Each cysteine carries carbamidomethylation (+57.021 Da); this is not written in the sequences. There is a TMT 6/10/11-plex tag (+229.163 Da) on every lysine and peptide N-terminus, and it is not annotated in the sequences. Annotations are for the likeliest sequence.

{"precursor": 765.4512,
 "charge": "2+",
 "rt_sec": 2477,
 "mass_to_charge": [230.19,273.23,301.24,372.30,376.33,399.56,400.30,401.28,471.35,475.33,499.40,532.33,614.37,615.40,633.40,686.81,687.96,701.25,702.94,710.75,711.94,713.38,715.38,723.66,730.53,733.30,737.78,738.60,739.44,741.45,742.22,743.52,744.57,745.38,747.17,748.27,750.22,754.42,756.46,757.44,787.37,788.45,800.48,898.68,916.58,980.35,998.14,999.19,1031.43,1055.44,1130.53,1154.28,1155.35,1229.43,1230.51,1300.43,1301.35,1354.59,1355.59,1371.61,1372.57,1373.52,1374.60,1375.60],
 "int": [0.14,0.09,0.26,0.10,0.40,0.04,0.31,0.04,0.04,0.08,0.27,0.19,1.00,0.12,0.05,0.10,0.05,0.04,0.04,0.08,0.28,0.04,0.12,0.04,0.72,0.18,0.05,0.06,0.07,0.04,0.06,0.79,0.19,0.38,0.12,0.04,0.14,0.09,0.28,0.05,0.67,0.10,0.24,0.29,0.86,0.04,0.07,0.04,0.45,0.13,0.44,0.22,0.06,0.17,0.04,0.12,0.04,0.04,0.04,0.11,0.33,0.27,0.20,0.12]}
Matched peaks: 273.23 [a(1)], 301.24 [b(1)], 372.30 [a(2)], 376.33 [y(1)], 400.30 [b(2)], 401.28 [b(2) isotope], 471.35 [a(3)], 475.33 [y(2)], 499.40 [b(3)], 532.33 [y(3)], 614.37 [b(4)], 633.40 [y(4)], 713.38 [y(5)-NH3], 730.53 [y(5)], 743.52 [b(5)], 744.57 [b(5) isotope], 756.46 [p-H2O^2], 787.37 [y(6)], 788.45 [y(6) isotope], 800.48 [b(6)], 916.58 [y(7)], 1031.43 [y(8)], 1055.44 [b(9)], 1130.53 [y(9)]
What it could be:
1. AVVDEGPTGVK (0.99)
Modifications: only the fixed ones
Chemical formula: C62[13C]8H118N14[15N]2O21
Precursor mass error: +0.8 ppm
Intensity explained: 63%
Bond coverage: 10 of 10
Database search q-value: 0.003
From protein: Monocarboxylate transporter 4 (SLC16A3, O15427)
Position in protein: 4-14
Peptide ends: one end was not made by the enzyme
Stretches of unproven order: none

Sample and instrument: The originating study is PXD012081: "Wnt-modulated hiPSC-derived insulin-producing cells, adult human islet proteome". Sample source (organism): Homo sapiens. Experimental condition: run type: fraction series; material: hiPSC-derived pancreatic endocrine cells and adult pancreatic islets (mixed in TMT pool); extract: basic pH reversed-phase peptide fraction. Digested with trypsin. Spectra were acquired by CID fragmentation; the instrument was Orbitrap Fusion. Fragments were measured at unit resolution, so match them within 0.5 m/z.